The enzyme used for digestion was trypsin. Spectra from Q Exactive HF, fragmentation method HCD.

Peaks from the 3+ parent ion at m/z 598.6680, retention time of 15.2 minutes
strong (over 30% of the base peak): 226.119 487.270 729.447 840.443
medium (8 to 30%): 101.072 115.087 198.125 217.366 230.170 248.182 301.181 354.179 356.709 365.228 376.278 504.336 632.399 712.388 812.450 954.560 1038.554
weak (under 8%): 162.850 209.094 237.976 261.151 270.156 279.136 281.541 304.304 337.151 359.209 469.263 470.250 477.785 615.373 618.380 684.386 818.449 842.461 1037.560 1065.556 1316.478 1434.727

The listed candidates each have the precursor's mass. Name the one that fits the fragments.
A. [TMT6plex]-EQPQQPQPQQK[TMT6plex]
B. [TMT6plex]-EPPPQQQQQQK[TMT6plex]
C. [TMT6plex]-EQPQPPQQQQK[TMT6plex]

Answer A: [TMT6plex]-EQPQQPQPQQK[TMT6plex]. Compare the matched b and y ions: 12 for A, 4 for B and 6 for C.

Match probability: 0.99
Identified fragments:
729.447	y4
226.119	int(QP)
487.270	b2
840.443	b5
712.388	b4
230.170	whole tag
365.228	y4++
504.336	y2
376.278	y1
954.560	y6
812.450	a5
101.072	imm. Q
354.179	int(QPQ)
198.125	int(QP-CO)
632.399	y3
1065.556	b7
469.263	b2-H2O
1037.560	a7
684.386	a4
359.209	b1
615.373	y3-NH3
477.785	y6++
470.250	b2-NH3